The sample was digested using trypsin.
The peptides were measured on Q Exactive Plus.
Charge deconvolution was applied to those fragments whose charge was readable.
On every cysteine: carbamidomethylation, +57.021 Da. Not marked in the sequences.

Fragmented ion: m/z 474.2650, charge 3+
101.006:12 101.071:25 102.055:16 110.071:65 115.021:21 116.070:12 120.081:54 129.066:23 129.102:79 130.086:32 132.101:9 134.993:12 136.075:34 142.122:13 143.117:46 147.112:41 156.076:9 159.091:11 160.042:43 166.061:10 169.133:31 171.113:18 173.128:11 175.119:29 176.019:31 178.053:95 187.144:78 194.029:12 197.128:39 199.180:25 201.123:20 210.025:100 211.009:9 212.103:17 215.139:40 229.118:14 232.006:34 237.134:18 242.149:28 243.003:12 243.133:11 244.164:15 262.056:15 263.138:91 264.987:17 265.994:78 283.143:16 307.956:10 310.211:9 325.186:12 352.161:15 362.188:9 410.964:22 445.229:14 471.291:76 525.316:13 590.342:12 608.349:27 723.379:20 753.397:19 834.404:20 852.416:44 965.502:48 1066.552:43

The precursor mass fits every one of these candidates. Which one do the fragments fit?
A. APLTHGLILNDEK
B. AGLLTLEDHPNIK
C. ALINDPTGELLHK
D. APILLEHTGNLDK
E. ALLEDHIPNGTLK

B

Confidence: 0.99
Annotation: 129.102 is y1-H2O | 471.291 is y4 | 110.071 is Imm-H | 965.502 is y8 | 852.416 is y7 | 1066.552 is y9 | 147.112 is y1 | 130.086 is y1-NH3 | 242.149 is b3 | 608.349 is y5 | 101.071 is a2 | 129.066 is b2 | 834.404 is y7-H2O | 723.379 is y6 | 102.055 is Imm-E | 325.186 is int PNI | 362.188 is y6++